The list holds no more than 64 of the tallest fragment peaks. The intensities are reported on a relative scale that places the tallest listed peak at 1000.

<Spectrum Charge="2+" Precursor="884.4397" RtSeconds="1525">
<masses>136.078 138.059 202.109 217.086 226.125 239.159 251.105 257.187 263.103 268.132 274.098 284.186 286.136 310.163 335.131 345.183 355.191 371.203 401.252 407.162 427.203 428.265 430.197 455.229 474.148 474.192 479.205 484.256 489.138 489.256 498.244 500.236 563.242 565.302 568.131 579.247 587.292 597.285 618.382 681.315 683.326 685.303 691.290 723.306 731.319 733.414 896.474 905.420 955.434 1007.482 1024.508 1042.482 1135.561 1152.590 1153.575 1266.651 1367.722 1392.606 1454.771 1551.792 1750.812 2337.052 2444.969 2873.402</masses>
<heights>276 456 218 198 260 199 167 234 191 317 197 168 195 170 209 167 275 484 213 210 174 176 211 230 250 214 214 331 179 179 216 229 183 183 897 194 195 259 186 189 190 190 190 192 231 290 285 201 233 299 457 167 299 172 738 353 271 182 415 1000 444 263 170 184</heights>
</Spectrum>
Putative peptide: TDPSTLEQYDLSSLAK
How sure: 90%
Mods: none
Calculated mass: 1766.8574 Da
Backbone bonds with an ion: 7 of 15
Organism: Homo sapiens
Order not fixed by the main ion series: T1-D2, P3-S4, E7-Q8, L11-K16
Peak assignments: 136.078 (imm. Y); 217.086 (b2); 286.136 (a3); 597.285 (b6-H2O); 618.382 (y6); 733.414 (y7); 896.474 (y8); 1135.561 (y10-H2O); 1153.575 (y10); 1266.651 (y11); 1367.722 (y12); 1551.792 (y14)

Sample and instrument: The sample was obtained from Homo sapiens. The sample: run type: fraction series; strain: IHW09084; material: HLA-homozygous B lymphoblastoid cells; medium: RPMI with 15% fetal bovine serum and sodium pyruvate; extract: HLA-DQ-bound peptides (SPVL3 antibody affinity eluate); fraction: RP-HPLC fraction 22. Enzyme: none (no digestion step). Measured on TripleTOF 5600.